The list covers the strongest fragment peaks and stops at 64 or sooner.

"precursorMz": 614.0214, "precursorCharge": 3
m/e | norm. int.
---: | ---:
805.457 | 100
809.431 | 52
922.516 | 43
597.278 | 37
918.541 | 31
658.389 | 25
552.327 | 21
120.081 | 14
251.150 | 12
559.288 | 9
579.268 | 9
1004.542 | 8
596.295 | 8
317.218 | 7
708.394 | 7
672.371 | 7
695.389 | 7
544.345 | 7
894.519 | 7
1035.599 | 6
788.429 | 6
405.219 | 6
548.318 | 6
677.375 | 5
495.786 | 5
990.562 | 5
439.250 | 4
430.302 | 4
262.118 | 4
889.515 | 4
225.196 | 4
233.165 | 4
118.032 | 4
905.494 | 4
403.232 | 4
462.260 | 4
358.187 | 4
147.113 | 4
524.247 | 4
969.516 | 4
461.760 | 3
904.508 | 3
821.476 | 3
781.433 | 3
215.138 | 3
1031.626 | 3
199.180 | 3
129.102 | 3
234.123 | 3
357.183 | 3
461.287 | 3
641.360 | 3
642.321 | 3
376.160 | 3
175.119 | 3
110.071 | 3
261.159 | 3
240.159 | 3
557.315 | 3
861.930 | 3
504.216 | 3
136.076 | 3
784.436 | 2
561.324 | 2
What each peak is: immonium H (110.071); immonium F (120.081); y1-H2O+ (129.102); y1+ (147.113); int(LF-CO) (233.165); int(FN-CO) (234.123); b2+ (251.150); int(LF) (261.159); int(FN) (262.118); y3+ (317.218); int(FNN) (376.160); y7++ (403.232); b7++ (405.219); y4+ (430.302); b4+ (461.287); b8++ (461.760); b8++ isotope (462.260); y5+ (544.345); b5+ (548.318); int(PLSFN) (559.288); y6-NH3+ (641.360); y6+ (658.389); int(PLSFNL) (672.371); b6-H2O+ (677.375); b6+ (695.389); a7+ (781.433); y7-NH3+ (788.429); y7+ (805.457); b7+ (809.431); a8+ (894.519); b8-H2O+ (904.508); b8-NH3+ (905.494); y8+ (918.541); b8+ (922.516); y9+ (1031.626); b9+ (1035.599)
ID: LHPLSFNLLFNNLGLK
ID confidence: firm
Modifications: none; Formula: C88H138N22O21; Source protein: Inhibitory regulator protein IRA1 (IRA1, P18963); Observed mass: 1839.042 Da

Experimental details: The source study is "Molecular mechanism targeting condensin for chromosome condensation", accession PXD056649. In terms of species, the sample is from Saccharomyces cerevisiae. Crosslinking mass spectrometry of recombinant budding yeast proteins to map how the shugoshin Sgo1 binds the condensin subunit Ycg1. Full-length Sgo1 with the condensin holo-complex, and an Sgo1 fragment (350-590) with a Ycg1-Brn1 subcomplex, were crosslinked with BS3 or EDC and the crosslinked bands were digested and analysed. The sample: material: recombinant full-length Sgo1 with condensin holo-complex; treatment: BS3 crosslinking; extract: gel band, GluC then trypsin digest. Cleaved with trypsin. Acquisition was done on Orbitrap Fusion Lumos.